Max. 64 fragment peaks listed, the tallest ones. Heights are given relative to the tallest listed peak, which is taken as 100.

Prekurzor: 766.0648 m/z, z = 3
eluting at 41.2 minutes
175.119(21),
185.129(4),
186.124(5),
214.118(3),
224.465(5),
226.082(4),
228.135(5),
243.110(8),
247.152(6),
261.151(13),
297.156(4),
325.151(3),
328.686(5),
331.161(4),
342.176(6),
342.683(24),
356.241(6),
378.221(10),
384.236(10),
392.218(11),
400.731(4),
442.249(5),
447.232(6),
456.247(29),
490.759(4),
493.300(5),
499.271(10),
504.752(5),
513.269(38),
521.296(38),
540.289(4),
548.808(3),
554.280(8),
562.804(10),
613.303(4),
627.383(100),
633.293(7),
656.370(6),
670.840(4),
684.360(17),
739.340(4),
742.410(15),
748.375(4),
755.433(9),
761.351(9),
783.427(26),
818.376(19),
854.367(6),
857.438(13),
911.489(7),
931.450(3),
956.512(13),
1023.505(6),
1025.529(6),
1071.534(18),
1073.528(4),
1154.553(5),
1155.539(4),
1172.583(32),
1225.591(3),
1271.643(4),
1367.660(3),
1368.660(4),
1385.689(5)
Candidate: RQVHYVQNVTDVDDPLLER
Est. probability: 0.99
Modified residues: none | Chemical formula: C99H158N30O33 | Theoretical neutral mass: 2295.1608 Da | Share of listed intensity explained: 76% | Backbone bonds with an ion: 13 of 18 | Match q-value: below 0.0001 | Source protein: L-cysteine:1D-myo-inositol 2-amino-2-deoxy-alpha-D-glucopyranoside ligase (mshC, A0ABY6I669) | Position in protein: 74-92
Peaks accounted for: 175.119 -> y1, 186.124 -> internal NV-28, 214.118 -> internal NV, 228.135 -> internal QV, 243.110 -> internal QN, 261.151 -> b4^2+, 342.176 -> internal VQN, 342.683 -> b5^2+, 356.241 -> a3, 384.236 -> b3, 392.218 -> b6^2+, 456.247 -> b7^2+, 493.300 -> a4, 499.271 -> internal VHYV, 504.752 -> b8-17^2+, 513.269 -> b8^2+, 521.296 -> b4, 562.804 -> b9^2+, 627.383 -> y5, 670.840 -> b11^2+, 684.360 -> b5, 742.410 -> y6, 748.375 -> y13-18^2+, 755.433 -> a6, 783.427 -> b6, 857.438 -> y7, 911.489 -> b7, 956.512 -> y8, 1025.529 -> b8, 1071.534 -> y9, 1172.583 -> y10, 1271.643 -> y11, 1368.660 -> y12-17, 1385.689 -> y12

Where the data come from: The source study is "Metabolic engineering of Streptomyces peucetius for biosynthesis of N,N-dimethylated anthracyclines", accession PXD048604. Source organism: Streptomyces peucetius subsp. caesius. Digested with trypsin. Instrument: Q Exactive HF, HCD.